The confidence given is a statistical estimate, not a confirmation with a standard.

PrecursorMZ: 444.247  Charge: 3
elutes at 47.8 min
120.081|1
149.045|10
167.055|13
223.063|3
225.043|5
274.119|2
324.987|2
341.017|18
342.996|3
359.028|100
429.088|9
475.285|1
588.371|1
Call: no confident match

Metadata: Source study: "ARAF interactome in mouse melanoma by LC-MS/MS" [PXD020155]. Biological source: Mus musculus. Sample details: strain: NRAS-mutated mouse melanoma cells; material: cultured melanoma cells; medium: HAM F-12 with 10% fetal bovine serum; extract: anti-ARAF immunoprecipitation, on-bead tryptic digest. The digesting enzyme was trypsin. Fragmentation by HCD; spectra measured on Q Exactive HF-X.